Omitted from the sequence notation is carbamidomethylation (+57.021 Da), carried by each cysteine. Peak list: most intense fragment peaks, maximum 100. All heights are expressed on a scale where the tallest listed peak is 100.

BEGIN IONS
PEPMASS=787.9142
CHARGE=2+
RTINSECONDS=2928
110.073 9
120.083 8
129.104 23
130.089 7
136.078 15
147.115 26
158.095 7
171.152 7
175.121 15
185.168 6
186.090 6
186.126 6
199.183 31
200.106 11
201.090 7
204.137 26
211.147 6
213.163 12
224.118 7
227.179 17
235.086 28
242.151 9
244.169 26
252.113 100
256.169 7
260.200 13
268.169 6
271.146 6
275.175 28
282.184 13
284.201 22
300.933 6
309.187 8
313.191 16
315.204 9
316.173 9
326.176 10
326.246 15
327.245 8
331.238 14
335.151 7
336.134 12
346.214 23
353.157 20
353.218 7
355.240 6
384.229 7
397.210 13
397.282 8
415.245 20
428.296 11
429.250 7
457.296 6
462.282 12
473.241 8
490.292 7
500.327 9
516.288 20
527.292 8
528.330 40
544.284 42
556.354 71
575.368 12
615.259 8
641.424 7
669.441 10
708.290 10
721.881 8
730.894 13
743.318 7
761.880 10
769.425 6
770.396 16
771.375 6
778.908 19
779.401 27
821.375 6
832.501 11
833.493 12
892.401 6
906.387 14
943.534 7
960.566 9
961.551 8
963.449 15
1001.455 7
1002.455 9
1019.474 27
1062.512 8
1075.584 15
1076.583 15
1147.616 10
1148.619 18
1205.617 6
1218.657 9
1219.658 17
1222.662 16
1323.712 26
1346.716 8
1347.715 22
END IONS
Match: NHTFDQYLPLAAGK
Confidence in the match: firm, 99%
Molecular formula: C72H107N19O21 | Precursor mass error: +15.8 ppm | Explained intensity: 50% | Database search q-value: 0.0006 | Organism: Carnobacterium maltaromaticum | Precursor neutral mass: 1573.814 Da | Peptide ends: one end was not made by the enzyme
Peak annotations: 252.113 b2+ | 556.354 y6+ | 275.175 y3+ | 235.086 b2-NH3+ | 1019.474 b8+ | 779.401 p-NH3++ | 147.115 y1+ | 204.137 y2+ | 1323.712 y12+ | 129.104 y1-H2O+ | 346.214 y4+ | 353.157 b3+ | 778.908 p-H2O++ | 1222.662 y11+ | 313.191 internal LAAG | 1076.583 y10+ M+1 | 136.078 immonium Y | 1075.584 y10+ | 906.387 b7+ | 730.894 y13++ | 282.184 internal PLA | 336.134 b3-NH3+ | 832.501 y8+ | 200.106 internal AAG | 669.441 y7+ | 960.566 y9+ | 110.073 immonium H | 1002.455 b8-NH3+ | 615.259 b5+ | 120.083 immonium F | 721.881 y13-H2O++ | 130.089 y1-NH3+ | 335.151 b3-H2O+ | 224.118 a2+ | 743.318 b6+ | 1001.455 b8-H2O+ | 943.534 y9-NH3+ | 256.169 internal LAA | 211.147 internal LP | 186.126 y2-H2O+

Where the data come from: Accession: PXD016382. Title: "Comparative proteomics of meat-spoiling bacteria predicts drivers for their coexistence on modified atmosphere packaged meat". Protease used: trypsin. The fragmentation method was HCD, and the measurements were made on Q Exactive HF-X.